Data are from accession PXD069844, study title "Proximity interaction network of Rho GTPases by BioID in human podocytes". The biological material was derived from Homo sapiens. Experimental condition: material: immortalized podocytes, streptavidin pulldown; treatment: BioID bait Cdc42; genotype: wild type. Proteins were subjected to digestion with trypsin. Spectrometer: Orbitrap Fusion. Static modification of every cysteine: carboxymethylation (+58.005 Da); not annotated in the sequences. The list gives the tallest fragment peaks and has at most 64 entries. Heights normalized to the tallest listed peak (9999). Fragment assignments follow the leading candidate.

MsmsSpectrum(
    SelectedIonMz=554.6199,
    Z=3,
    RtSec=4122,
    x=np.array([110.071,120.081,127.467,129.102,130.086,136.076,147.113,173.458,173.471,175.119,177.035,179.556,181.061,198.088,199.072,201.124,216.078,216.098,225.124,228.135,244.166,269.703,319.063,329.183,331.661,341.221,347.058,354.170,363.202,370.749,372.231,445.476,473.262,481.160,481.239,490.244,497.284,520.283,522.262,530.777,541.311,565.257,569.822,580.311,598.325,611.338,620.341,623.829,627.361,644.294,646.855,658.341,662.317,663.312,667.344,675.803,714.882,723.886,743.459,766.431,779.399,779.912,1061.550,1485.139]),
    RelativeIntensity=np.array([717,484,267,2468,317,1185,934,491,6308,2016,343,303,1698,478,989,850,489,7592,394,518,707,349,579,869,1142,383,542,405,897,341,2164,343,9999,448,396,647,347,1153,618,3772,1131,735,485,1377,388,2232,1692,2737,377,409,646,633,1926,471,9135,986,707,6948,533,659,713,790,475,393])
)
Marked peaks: [(175.119, "y1"), (743.459, "y6"), (372.231, "y6++"), (473.262, "y8++"), (530.777, "y9++"), (580.311, "y10++"), (623.829, "y11++"), (667.344, "y12++"), (723.886, "y13++"), (216.098, "b2"), (329.183, "b3"), (627.361, "y5-NH3"), (522.262, "y9-NH3++"), (658.341, "y12-H2O++"), (714.882, "y13-H2O++"), (779.399, "y14-NH3++"), (198.088, "b2-H2O"), (199.072, "b2-NH3"), (201.124, "int IS")]
Best hit: SQISSVN(deam)SDVEALRR
Probability correct: 99%
Not ruled out: -
PTMs: deamidation on N7; Calculated mass: 1660.8380 Da; Error: -0.1 ppm; Intensity explained: 57%; Bonds covered: 8 of 14; Protein: Myosin phosphatase Rho-interacting protein (MPRIP, Q6WCQ1); Residues: 793-807; Protein's organism: Homo sapiens